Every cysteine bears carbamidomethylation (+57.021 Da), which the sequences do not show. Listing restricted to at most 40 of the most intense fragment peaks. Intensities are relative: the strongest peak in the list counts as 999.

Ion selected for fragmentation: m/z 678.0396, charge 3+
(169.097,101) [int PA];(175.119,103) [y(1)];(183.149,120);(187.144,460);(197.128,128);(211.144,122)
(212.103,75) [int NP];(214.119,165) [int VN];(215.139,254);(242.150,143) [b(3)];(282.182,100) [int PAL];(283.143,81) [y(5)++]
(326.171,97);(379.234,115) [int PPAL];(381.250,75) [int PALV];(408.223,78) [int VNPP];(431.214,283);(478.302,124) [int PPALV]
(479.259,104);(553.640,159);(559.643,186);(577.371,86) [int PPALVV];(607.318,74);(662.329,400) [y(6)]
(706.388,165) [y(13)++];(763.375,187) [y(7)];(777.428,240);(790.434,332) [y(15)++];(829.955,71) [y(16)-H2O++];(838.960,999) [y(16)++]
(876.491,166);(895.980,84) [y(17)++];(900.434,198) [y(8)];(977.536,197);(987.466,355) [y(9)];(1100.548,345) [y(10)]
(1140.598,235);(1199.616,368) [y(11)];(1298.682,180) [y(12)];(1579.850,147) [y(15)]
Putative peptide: AAVNPPALVVLSHTPMSATR (0.99)
Modifications: none
Chemical formula: C89H150N26O26S
Calculated mass: 2031.0935 Da
Precursor mass error: +1.7 ppm
Bonds covered: 13 of 19
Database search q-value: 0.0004

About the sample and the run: Conditions of this sample: organism: Meandrina meandrites; material: coral nubbin (tissue with skeleton). The peptides come from proteins digested with trypsin. The peptides were measured on Orbitrap Fusion Lumos.